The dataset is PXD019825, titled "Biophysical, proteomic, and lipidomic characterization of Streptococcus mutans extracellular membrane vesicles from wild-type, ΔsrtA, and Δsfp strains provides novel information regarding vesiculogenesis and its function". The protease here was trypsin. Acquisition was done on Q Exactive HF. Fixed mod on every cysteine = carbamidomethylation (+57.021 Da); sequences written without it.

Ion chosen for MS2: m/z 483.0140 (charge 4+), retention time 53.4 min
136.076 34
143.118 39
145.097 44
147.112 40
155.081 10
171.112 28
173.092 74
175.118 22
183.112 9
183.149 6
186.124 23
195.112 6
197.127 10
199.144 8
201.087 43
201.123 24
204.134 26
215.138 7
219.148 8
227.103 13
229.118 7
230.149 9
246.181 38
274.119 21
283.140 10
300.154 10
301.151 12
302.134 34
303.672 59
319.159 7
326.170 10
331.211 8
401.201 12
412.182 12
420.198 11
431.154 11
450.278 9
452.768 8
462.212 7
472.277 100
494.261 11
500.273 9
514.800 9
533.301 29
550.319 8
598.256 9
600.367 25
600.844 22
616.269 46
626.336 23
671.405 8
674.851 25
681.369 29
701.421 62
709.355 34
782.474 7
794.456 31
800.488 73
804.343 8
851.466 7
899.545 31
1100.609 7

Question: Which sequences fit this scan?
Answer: GKDWEITAEVVTKPEVK
How sure: 99%

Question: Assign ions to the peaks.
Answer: 147.112: y1, 186.124: b2, 246.181: y2, 283.140: b3-18, 300.154: AEV internal, 301.151: b3, 302.134: TAE internal, 326.170: PEV internal, 401.201: TAEV internal, 431.154: DWE internal, 450.278: y8^2, 472.277: y4, 514.800: y9^2, 550.319: y10^2, 598.256: b5-18, 600.367: y5, 600.844: y11^2, 616.269: b5, 701.421: y6, 782.474: y7-18, 800.488: y7, 899.545: y8

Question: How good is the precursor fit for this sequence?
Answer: By calculation the m/z is 483.0136, which means an error of +0.7 ppm.

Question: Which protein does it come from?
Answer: Trigger factor (tig, Q8CWZ6), residues 101 to 117.

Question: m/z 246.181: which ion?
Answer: Ion y2 is the peak at m/z 246.181: the last 2 residues (VK), charge 1+.